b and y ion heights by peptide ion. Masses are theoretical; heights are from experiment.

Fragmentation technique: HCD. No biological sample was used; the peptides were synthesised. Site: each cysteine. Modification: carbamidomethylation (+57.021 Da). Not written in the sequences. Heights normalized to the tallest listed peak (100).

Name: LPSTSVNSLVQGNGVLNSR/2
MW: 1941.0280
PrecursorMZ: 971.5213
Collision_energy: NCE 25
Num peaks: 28
175.12 18 y1+
211.14 17 b2+
262.15 17 y2+
298.18 10 b3+
376.19 24 y3+
486.26 14 b5+
489.28 32 y4+
585.32 24 b6+
645.37 25 y6+
699.37 29 b7+
759.41 17 y7+
786.40 14 b8+
816.43 81 y8+
822.94 17 y16++
866.45 12 y17++
899.48 15 b9+
914.98 100 y18++
944.49 97 y9+
998.55 32 b10+
1043.56 72 y10+
1126.61 21 b11+
1156.64 29 y11+
1243.68 44 y12+
1357.72 85 y13+
1453.76 10 b15+
1456.79 33 y14+
1543.82 24 y15+
1731.90 24 y17+

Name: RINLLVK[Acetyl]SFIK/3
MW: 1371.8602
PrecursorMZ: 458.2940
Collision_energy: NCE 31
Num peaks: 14
147.11 11 y1+
260.20 6 y2+
332.71 3 y5++
382.24 4 y6++
384.24 37 b3+
407.27 7 y3+
494.30 21 y4+
497.32 100 b4+
610.40 41 b5+
664.40 43 y5+
709.47 6 b6+
763.47 66 y6+
876.56 7 y7+
1113.68 1 b9+

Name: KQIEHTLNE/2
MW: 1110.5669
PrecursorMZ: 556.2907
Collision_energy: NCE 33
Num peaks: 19
148.06 40 y1+
257.16 21 b2+
262.10 100 y2+
318.68 43 b5++
369.20 81 b6++
370.24 15 b3+
375.19 11 y3+
425.74 17 b7++
476.24 8 y4+
482.76 42 b8++
499.29 19 b4+
613.29 30 y5+
636.35 64 b5+
737.39 40 b6+
742.34 8 y6+
850.48 34 b7+
855.42 26 y7+
964.52 8 b8+
983.48 15 y8+

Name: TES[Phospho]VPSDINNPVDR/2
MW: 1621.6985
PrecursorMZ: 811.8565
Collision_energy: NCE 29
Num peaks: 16
175.12 6 y1+
231.10 17 b2+
290.15 2 y2+
389.21 1 y3+
398.10 6 b3+
486.27 11 y4+
563.78 28 y10++
600.31 5 y5+
613.31 1 y11++
714.35 9 y6+
827.44 10 y7+
942.46 5 y8+
1029.50 9 y9+
1126.55 100 y10+
1225.62 3 y11+
1392.62 2 y12+

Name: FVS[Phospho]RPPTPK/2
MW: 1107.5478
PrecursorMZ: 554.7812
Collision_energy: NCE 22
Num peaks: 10
147.11 11 y1+
244.17 100 y2+
247.14 12 b2+
414.14 15 b3+
431.71 12 y7++
539.32 43 y5+
570.24 30 b4+
695.42 22 y6+
862.42 17 y7+
865.40 60 b7+

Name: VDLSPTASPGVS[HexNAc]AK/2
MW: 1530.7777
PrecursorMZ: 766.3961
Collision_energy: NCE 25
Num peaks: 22
147.11 2 y1+
215.10 23 b2+
218.15 3 y2+
328.19 49 b3+
415.22 84 b4+
508.26 10 y3+
512.27 3 b5+
559.29 79 y10++
602.81 13 y11++
613.32 3 b6+
659.35 2 y12++
664.35 1 y5+
684.36 10 b7+
761.40 27 y6+
771.39 7 b8+
848.44 23 y7+
919.47 8 y8+
1020.52 7 y9+
1024.53 5 b11+
1117.57 100 y10+
1204.61 20 y11+
1317.69 3 y12+

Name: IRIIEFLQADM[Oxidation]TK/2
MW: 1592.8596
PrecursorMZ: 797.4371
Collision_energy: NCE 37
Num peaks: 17
147.11 33 y1+
248.16 39 y2+
270.19 14 b2+
386.74 3 b6++
395.20 14 y3+
443.28 6 b7++
496.36 12 b4+
507.31 4 b8++
510.22 7 y4+
581.26 6 y5+
625.40 34 b5+
772.47 46 b6+
885.56 45 b7+
1013.61 36 b8+
1084.65 14 b9+
1098.51 3 y9+
1199.68 100 b10+

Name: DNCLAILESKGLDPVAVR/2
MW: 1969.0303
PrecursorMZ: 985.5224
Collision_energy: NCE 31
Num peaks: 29
175.12 9 y1+
230.08 4 b2+
274.19 2 y2+
345.22 4 y3+
390.11 21 b3+
503.19 13 b4+
541.35 100 y5+
574.23 33 b5+
642.37 2 y12++
656.37 6 y6+
687.31 11 b6+
698.91 3 y13++
734.43 4 y14++
769.46 3 y7+
790.97 1 y15++
800.40 4 b7+
826.48 24 y8+
870.99 2 y16++
928.01 2 y17++
929.44 2 b8+
954.57 9 y9+
1041.61 18 y10+
1170.65 19 y11+
1201.59 1 b11+
1283.73 24 y12+
1314.67 2 b12+
1396.82 9 y13+
1429.70 8 b13+
1467.85 7 y14+